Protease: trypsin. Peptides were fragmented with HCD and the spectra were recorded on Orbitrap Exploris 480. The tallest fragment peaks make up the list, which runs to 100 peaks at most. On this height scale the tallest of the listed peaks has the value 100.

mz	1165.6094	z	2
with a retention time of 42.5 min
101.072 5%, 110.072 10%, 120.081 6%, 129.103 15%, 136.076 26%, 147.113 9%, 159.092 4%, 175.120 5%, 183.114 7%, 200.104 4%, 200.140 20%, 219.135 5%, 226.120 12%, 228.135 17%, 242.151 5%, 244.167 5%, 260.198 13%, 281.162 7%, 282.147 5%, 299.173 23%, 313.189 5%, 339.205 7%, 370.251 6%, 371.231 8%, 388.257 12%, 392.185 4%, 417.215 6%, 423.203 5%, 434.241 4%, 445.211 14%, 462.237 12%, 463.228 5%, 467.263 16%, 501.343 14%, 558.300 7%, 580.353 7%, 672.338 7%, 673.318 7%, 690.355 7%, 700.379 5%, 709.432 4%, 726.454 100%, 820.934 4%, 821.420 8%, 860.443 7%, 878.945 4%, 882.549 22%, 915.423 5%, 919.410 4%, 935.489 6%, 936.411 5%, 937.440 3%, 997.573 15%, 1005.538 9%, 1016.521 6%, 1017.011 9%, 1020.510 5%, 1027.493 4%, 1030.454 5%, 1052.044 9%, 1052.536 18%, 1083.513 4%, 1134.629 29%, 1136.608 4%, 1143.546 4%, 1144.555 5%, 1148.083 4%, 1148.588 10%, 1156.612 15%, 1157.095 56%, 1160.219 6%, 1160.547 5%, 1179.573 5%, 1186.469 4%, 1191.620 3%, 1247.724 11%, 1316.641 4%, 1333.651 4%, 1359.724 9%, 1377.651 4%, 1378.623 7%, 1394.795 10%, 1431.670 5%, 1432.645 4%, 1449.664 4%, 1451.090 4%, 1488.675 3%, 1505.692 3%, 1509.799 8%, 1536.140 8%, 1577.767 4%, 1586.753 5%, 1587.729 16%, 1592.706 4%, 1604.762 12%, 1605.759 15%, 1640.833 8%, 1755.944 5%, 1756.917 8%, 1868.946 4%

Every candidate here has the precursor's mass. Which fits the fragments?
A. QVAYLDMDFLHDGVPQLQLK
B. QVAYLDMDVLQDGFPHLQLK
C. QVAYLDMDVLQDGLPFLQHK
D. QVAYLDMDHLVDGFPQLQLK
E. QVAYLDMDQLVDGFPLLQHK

A - QVAYLDMDFLHDGVPQLQLK. Matches among the b and y ions: 25 for A, 18 for B, 14 for C, 19 for D and 13 for E.

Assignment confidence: 99%
Annotated peaks:
101.072	a1
110.072	imm. H
120.081	imm. F
129.103	y1-H2O
136.076	imm. Y
147.113	y1
200.140	a2
226.120	internal PQ
228.135	b2
242.151	internal QL
260.198	y2
281.162	b3-H2O
282.147	b3-NH3
299.173	b3
339.205	internal PQL
371.231	y3-NH3
388.257	y3
392.185	internal YLD
423.203	internal LHDG
434.241	a4
445.211	b4-NH3
462.237	b4
467.263	internal PQLQ
501.343	y4
558.300	b5-NH3
580.353	internal PQLQL
672.338	b6-H2O
673.318	b6-NH3
690.355	b6
709.432	y6-NH3
726.454	y6
820.934	y14²⁺
882.549	y8
915.423	b16²⁺
936.411	b8
997.573	y9
1016.521	y17²⁺
1027.493	b18-NH3²⁺
1052.044	y18²⁺
1052.536	y18²⁺+i
1134.629	y10
1156.612	precursor-H2O²⁺
1157.095	precursor-NH3²⁺
1247.724	y11
1333.651	b11
1394.795	y12
1488.675	b13-NH3
1505.692	b13
1509.799	y13
1586.753	b14-H2O
1587.729	b14-NH3
1604.762	b14
1605.759	b14+i
1640.833	y14
1868.946	y16